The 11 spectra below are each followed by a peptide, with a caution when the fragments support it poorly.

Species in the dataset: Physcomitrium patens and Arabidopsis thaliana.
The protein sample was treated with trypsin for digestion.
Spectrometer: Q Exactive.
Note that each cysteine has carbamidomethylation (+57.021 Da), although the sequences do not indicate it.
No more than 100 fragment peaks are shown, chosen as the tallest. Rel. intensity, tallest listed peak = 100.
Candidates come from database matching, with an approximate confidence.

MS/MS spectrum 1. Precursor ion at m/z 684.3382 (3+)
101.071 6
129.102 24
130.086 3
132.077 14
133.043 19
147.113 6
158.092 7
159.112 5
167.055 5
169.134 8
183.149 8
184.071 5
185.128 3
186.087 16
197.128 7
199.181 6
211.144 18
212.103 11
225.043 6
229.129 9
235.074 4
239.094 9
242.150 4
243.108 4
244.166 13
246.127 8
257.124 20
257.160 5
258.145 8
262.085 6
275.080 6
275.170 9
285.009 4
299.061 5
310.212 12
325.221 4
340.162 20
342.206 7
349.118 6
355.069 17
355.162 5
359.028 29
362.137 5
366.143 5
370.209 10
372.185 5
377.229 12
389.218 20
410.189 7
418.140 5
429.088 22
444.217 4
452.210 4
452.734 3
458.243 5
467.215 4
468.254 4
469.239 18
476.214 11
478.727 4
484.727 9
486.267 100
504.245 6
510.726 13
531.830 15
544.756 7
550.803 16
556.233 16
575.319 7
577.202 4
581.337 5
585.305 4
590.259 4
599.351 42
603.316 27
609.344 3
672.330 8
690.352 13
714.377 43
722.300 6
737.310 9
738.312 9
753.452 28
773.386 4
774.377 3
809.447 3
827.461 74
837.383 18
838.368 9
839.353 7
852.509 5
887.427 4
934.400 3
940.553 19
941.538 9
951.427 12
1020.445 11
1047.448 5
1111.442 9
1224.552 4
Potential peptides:
1) KIM[Oxidation]DVSM[Oxidation]NCILDLPNQK [99%]
Annotation: 486.27 y4, 827.46 y7, 714.38 y6, 599.35 y5, 603.32 b5, 129.10 y1-H2O, 340.16 internal-PNQ, 389.22 b3, 133.04 imm. C(cam), 940.55 y8, 211.14 internal-LP, 469.24 y4-NH3, 837.38 b7, 556.23 b9²⁺, 690.35 b6, 951.43 b8, 476.21 b8²⁺, 212.10 internal-PN, 275.17 y2, 1111.44 b9, 672.33 b6-H2O, 258.15 y2-NH3, 183.15 internal-LP-CO, 410.19 b7-H2O²⁺, 575.32 a5, 147.11 y1, 262.09 internal-M[Oxidation]N, 275.08 internal-NC, 504.25 b4, 101.07 imm. Q, 349.12 internal-SM[Oxidation]N, 362.14 internal-M[Oxidation]DV, 372.19 y3-NH3, 257.16 y2-H2O, 1224.55 b10, 887.43 b8-CH4SO, 773.39 b7-CH4SO, 468.25 y4-H2O, 325.22 b3-CH4SO, 467.22 b8-H2O²⁺, 585.31 b5-H2O, 235.07 internal-SM[Oxidation], 243.11 internal-NQ, 774.38 y13²⁺, 809.45 y7-H2O, 130.09 y1-NH3, 934.40 b8-NH3

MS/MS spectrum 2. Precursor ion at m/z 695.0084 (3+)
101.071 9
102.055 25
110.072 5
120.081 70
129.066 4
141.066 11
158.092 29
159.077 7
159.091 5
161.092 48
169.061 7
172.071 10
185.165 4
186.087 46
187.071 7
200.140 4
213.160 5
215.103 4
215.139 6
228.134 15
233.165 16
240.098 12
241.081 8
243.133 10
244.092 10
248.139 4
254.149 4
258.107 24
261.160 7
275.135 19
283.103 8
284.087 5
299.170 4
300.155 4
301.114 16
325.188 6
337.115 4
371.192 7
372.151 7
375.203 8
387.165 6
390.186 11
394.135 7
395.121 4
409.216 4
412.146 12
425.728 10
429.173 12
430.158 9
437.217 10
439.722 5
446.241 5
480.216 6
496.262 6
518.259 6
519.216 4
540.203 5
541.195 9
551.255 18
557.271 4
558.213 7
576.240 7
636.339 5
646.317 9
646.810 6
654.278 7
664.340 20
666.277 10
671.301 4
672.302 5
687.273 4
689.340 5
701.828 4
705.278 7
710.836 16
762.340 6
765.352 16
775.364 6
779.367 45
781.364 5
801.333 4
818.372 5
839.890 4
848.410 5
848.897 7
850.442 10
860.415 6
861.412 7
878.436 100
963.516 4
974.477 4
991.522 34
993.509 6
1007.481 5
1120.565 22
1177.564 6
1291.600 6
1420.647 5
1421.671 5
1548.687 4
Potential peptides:
1) YAIEGQEDWIVELDSSTK [75%]
Annotation: 878.44 y8, 779.37 y7, 991.52 y9, 102.06 imm. E, 390.19 y7²⁺, 101.07 imm. Q, 861.41 y8-NH3, 496.26 y9²⁺, 762.34 y7-NH3, 775.36 y13²⁺, 646.81 y11²⁺, 860.42 y8-H2O, 439.72 y8²⁺, 1421.67 y12, 159.09 imm. W

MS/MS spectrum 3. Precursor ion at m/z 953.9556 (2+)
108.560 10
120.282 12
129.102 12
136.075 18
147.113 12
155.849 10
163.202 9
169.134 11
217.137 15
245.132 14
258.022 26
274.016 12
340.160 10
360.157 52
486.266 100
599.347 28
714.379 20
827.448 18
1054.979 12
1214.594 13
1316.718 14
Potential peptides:
1) IMDVSM[Oxidation]NCILDLPNQK [90%]
Annotation: 486.27 y4, 360.16 b3, 599.35 y5, 714.38 y6, 827.45 y7, 217.14 a2, 245.13 b2, 147.11 y1, 129.10 y1-H2O, 340.16 internal-PNQ

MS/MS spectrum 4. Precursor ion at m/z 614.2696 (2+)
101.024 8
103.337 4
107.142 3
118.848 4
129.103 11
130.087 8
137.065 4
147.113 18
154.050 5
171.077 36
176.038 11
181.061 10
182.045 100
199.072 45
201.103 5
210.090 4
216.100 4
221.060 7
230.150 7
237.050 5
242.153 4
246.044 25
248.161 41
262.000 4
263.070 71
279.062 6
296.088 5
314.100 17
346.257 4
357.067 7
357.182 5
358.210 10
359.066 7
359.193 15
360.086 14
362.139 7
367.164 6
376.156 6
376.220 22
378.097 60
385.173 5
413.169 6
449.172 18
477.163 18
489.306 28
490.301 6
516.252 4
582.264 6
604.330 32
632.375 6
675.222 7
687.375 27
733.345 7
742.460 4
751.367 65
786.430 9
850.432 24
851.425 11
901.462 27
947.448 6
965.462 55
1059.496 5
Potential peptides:
1) DM[Oxidation]DVM[Oxidation]DLQTK [90%]
Annotation: 263.07 b2, 751.37 y6, 378.10 b3, 965.46 y8, 199.07 b2-CH4SO, 248.16 y2, 604.33 y5, 489.31 y4, 901.46 y8-CH4SO, 850.43 y7, 376.22 y3, 147.11 y1, 477.16 b4, 449.17 a4, 314.10 b3-CH4SO, 359.19 y3-NH3, 360.09 b3-H2O, 129.10 y1-H2O, 358.21 y3-H2O, 130.09 y1-NH3, 362.14 internal-M[Oxidation]DV, 230.15 y2-H2O, 947.45 y8-H2O, 582.26 precursor-CH4SO²⁺, 413.17 b4-CH4SO, 376.16 internal-M[Oxidation]DL, 242.15 internal-LQ

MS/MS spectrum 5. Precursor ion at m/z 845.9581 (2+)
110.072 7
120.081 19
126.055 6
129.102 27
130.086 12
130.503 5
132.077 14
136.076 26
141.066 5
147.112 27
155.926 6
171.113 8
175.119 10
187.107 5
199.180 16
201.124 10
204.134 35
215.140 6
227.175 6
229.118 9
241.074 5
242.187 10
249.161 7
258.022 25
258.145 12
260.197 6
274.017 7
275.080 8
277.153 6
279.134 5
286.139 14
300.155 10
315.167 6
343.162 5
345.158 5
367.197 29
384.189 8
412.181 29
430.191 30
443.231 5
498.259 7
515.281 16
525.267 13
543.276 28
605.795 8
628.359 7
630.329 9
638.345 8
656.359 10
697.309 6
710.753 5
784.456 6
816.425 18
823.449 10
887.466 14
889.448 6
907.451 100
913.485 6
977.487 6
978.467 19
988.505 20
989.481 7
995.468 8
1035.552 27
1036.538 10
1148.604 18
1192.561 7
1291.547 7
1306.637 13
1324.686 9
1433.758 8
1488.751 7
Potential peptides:
1) SGLGDILKPLNSEYGK [99%]
Annotation: 907.45 y8, 204.13 y2, 430.19 b5, 367.20 y3, 412.18 b5-H2O, 543.28 b6, 129.10 y1-H2O, 147.11 y1, 1035.55 y9, 136.08 imm. Y, 515.28 a6, 199.18 internal-IL-CO, 286.14 internal-LGD, 525.27 b6-H2O, 258.15 b3, 130.09 y1-NH3, 242.19 internal-LK, 201.12 internal-DI-CO, 656.36 b7, 229.12 internal-DI, 638.35 b7-H2O, 1433.76 y13, 171.11 internal-GL, 889.45 y8-H2O, 697.31 y6, 315.17 b4, 784.46 b8, 227.18 internal-IL, 343.16 internal-GLGD, 187.11 y2-NH3

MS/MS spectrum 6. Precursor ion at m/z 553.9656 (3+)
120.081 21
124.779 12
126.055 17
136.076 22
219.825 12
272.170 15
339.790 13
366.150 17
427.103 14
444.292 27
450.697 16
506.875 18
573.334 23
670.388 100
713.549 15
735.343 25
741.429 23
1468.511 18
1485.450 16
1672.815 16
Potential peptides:
1) FAM[Oxidation]LGAAGAIAPEVLGR [90%]
Annotation: 670.39 y6, 444.29 y4, 735.34 b8, 573.33 y5, 741.43 y7, 120.08 imm. F, 366.15 b3

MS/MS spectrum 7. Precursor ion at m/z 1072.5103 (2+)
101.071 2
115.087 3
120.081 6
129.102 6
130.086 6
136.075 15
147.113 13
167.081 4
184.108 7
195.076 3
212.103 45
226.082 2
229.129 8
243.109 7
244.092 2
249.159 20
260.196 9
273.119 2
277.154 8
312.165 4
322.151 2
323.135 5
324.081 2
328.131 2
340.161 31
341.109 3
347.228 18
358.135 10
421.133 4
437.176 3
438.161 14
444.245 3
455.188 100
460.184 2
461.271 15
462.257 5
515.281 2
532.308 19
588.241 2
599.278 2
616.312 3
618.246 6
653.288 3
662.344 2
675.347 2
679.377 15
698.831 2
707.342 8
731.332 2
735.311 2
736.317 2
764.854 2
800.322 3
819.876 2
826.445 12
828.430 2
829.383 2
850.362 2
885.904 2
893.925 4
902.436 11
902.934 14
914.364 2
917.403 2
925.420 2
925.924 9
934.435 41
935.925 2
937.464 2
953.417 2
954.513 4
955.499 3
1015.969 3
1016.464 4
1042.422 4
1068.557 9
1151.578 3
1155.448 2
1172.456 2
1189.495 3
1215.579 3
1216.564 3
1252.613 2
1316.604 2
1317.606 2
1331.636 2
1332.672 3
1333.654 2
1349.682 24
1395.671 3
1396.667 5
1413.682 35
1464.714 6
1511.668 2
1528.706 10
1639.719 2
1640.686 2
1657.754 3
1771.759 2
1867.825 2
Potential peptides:
1) LYPNQDPTM[Oxidation]NQFFANSLK [99%]
Annotation: 455.19 internal-PNQD, 212.10 internal-PN, 934.44 y16²⁺, 1413.68 y12, 340.16 internal-PNQ, 1349.68 y12-CH4SO, 249.16 a2, 532.31 y5, 347.23 y3, 136.08 imm. Y, 679.38 y6, 461.27 y4, 902.93 y16-CH4SO²⁺ 13C, 147.11 y1, 826.45 y7, 902.44 y16-CH4SO²⁺, 358.14 internal-NQD, 1528.71 y13, 925.92 y16-NH3²⁺, 260.20 y2, 277.15 b2, 707.34 y12²⁺, 243.11 internal-NQ, 184.11 internal-PN-CO, 129.10 y1-H2O, 1464.71 y13-CH4SO, 130.09 y1-NH3, 120.08 imm. F, 1396.67 y12-H2O 13C, 1016.46 y17²⁺ 13C, 1215.58 y10, 1015.97 y17²⁺, 1151.58 y10-CH4SO, 1395.67 y12-H2O, 444.25 y4-NH3, 653.29 internal-PNQDPT, 616.31 b5, 588.24 internal-PTM[Oxidation]NQ, 101.07 imm. Q, 244.09 internal-QD, 1511.67 y13-NH3, 662.34 y6-NH3, 273.12 internal-ANS, 925.42 y16-H2O²⁺, 731.33 b6, 764.85 y13²⁺, 698.83 y12-NH3²⁺, 819.88 y14-H2O²⁺, 735.31 internal-PTM[Oxidation]NQF, 885.90 y15²⁺, 675.35 y12-CH4SO²⁺, 460.18 internal-PTM[Oxidation]N, 515.28 y5-NH3, 599.28 b5-NH3

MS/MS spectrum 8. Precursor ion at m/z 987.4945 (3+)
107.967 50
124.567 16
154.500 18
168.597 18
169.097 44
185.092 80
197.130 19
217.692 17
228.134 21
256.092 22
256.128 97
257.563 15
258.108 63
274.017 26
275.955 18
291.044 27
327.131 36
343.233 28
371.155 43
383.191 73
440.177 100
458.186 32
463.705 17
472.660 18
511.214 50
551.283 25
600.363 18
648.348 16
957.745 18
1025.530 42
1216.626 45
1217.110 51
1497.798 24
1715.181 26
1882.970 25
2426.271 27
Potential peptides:
1) [Acetyl]-AAADSAPAVDPAPASEPVEETKVDEKPVK [90%]
Annotation: 440.18 b5-H2O, 256.13 b3, 185.09 b2, 383.19 internal-PAVD, 258.11 internal-AAD, 511.21 b6-H2O, 1216.63 y23²⁺, 169.10 internal-AP, 371.16 b4, 1025.53 y19²⁺, 458.19 b5, 343.23 y3, 551.28 internal-PAVDPA, 1497.80 y13, 228.13 a3, 600.36 y5

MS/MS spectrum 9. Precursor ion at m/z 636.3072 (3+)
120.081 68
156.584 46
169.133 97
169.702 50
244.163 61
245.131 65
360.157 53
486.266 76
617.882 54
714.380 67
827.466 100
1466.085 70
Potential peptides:
1) IMDVSM[Oxidation]NCILDLPNQK [90%]
Annotation: 827.47 y7, 486.27 y4, 714.38 y6, 245.13 b2, 360.16 b3

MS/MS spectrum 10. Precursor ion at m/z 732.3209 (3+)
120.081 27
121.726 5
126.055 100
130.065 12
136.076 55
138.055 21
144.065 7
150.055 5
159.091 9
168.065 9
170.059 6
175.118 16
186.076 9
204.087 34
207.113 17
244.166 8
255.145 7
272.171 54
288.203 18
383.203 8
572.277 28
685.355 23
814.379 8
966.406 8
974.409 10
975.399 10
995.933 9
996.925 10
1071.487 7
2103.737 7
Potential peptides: not identified

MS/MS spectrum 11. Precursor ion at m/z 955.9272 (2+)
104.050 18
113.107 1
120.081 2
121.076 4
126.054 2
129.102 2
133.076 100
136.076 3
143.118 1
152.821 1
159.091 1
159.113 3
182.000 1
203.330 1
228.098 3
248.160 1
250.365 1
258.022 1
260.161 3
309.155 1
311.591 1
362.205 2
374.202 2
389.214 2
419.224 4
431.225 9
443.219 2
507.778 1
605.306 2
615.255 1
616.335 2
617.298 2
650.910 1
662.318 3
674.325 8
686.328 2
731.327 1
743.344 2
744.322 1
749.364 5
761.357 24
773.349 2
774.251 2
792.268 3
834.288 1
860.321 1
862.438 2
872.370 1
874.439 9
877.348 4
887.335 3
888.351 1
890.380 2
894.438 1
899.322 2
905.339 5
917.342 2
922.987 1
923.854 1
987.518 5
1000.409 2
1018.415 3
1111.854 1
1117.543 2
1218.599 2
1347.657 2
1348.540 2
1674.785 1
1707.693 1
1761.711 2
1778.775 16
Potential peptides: no confident match